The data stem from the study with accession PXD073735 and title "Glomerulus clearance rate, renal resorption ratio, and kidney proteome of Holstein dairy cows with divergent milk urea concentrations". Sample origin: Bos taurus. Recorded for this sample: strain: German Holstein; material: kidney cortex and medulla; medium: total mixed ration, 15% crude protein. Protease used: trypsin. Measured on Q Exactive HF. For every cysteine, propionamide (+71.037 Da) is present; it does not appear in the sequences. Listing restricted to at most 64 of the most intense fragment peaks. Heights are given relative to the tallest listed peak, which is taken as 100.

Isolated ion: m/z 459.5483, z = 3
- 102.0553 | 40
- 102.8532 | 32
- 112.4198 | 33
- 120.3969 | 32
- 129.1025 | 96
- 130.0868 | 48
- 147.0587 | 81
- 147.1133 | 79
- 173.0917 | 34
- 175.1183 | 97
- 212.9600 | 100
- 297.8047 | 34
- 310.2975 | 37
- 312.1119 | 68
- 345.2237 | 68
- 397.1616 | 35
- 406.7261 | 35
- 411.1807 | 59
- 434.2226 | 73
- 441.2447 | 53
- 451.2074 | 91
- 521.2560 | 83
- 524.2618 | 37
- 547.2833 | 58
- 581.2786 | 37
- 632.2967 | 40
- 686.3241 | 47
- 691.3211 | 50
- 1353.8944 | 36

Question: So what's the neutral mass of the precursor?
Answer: Subtract 1.00728 from the m/z and multiply the result by 3: 1375.623 Da.

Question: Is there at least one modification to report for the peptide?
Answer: No, nothing to report.

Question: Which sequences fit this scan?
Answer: CHVIGTCSSAEK
Probability: 99%

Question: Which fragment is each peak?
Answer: [(102.0553, "imm. E"), (129.1025, "y(1)-H2O"), (130.0868, "y(1)-NH3"), (147.0587, "a(1)"), (147.1133, "y(1)"), (312.1119, "b(2)"), (411.1807, "b(3)"), (434.2226, "y(4)"), (521.2560, "y(5)"), (524.2618, "b(4)"), (581.2786, "b(5)")]

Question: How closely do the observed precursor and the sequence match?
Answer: Calculation gives m/z 459.5481, hence an error of +0.5 ppm.

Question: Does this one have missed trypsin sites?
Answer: No.

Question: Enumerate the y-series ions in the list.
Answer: y1, y4 and y5.